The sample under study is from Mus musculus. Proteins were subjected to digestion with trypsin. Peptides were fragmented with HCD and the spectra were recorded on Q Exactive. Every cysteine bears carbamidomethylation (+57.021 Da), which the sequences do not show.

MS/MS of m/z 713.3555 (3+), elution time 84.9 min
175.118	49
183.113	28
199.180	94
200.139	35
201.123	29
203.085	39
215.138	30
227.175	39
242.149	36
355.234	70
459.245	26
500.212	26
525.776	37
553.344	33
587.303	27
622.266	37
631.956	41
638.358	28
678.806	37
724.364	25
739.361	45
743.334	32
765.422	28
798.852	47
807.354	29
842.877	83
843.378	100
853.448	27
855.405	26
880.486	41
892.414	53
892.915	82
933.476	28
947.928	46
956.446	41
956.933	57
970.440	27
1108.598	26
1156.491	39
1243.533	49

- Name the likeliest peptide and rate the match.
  {"ILQVAQELSGEDMHQFHR": "99%"}

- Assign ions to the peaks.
  y1 175.118
y3 459.245
y4 587.303
y5 724.364
y6 855.405
y7 970.440
y9 1156.491
y10 1243.533
y10++ 622.266
y11++ 678.806
y12++ 743.334
y13++ 807.354
y14++ 842.877
y15++ 892.414
y16++ 956.446
b2 227.175
b3 355.234
y13-NH3++ 798.852
y16-NH3++ 947.928
b7-NH3 765.422
a2 199.180
int LS-H2O 183.113
int LS 201.123
int LQ 242.149
y14++ iso1 843.378
y15++ iso1 892.915

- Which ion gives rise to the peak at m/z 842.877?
  It is y14++ at m/z 842.877: the last 14 residues (AQELSGEDMHQFHR), charge 2+.

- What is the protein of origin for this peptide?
  Translin-associated protein X (Tsnax, Q9QZE7), residues 101 to 118.